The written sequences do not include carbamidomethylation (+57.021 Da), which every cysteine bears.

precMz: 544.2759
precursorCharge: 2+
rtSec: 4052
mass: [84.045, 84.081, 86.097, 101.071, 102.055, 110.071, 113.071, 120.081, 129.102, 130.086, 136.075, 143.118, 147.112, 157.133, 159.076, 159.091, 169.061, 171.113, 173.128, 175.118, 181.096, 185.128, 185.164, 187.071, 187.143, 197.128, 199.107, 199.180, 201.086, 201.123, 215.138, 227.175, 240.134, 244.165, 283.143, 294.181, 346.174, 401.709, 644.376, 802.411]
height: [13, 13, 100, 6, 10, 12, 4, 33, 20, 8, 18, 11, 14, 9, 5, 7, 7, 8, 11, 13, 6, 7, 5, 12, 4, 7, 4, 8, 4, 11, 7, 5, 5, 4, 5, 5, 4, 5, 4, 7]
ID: EGVPTFYFK (prob. 99%)
Formula: C54H74N10O14
Monoisotopic mass: 1086.5386 Da
Error: -1.2 ppm
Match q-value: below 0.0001
Protein's organism: Phaeocystis antarctica
Precursor neutral mass: 1086.537 Da
Order not shown by the fragments: E1-G2, P4-Y7
Annotation: F immonium 120.081; y1-H2O 129.102; Y immonium 136.075; y1 147.112; E-H2O immonium 84.045; K-NH3 immonium 84.081; b2 187.071; a1 102.055; y1-NH3 130.086; b2-H2O 169.061; y6 802.411; y2 294.181; a2 159.076; y6^2 401.709; PTF internal 346.174

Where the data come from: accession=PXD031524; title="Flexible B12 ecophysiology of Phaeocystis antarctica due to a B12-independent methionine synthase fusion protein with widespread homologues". Sample from Phaeocystis antarctica. Digestion enzyme: trypsin. Data acquired on Q Exactive.